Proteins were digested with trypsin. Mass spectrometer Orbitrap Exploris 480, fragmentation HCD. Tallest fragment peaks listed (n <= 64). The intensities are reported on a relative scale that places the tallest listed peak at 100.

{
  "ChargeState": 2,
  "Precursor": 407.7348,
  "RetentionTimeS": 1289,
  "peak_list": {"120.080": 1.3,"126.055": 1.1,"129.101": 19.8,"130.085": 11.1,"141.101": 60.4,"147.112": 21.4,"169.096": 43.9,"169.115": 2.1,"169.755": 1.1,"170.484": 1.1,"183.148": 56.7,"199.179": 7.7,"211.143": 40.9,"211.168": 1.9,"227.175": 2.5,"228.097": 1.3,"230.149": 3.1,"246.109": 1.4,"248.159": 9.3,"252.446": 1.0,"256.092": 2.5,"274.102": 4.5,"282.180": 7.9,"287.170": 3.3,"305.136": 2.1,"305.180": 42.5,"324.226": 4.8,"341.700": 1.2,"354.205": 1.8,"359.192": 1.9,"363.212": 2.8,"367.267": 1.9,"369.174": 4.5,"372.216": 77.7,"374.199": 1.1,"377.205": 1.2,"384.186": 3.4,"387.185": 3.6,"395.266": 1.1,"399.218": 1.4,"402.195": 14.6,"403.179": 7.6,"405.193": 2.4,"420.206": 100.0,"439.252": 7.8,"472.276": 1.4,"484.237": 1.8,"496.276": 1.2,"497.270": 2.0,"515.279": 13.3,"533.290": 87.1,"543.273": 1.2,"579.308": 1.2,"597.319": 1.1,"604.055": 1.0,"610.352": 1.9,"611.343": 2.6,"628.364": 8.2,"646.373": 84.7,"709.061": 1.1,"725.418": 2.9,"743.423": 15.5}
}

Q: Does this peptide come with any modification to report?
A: Yes, report deamidation on N5.

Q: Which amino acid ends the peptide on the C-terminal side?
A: Residue: lysine (K).

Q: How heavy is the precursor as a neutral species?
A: Neutral mass = 2 × (m/z − 1.00728) = 813.455 Da.

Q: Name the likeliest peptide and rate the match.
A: APLIN(deam)GTK
Est. probability: 0.99

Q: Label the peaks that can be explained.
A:
- y4, 420.206
- y5, 533.290
- y6, 646.373
- y7²⁺, 372.216
- a2, 141.101
- internal PL-CO, 183.148
- b2, 169.096
- y3, 305.180
- internal PL, 211.143
- y1, 147.112
- y1-H2O, 129.101
- y7, 743.423
- y4-H2O, 402.195
- y5-H2O, 515.279
- y1-NH3, 130.085
- y2, 248.159
- y6-H2O, 628.364
- b3, 282.180
- internal PLIN(deam), 439.252
- internal LI-CO, 199.179
- y4-NH3, 403.179
- internal PLI, 324.226
- internal N(deam)GT, 274.102
- internal IN(deam)GT, 387.185
- y3-H2O, 287.170
- y2-H2O, 230.149
- y7-H2O, 725.418
- y7-H2O²⁺, 363.212
- internal LI, 227.175
- internal N(deam)GT-H2O, 256.092
- a4, 367.267
- parent-NH3²⁺, 399.218
- internal PLIN(deam)G, 496.276
- b4, 395.266
- internal PLIN(deam)GT, 597.319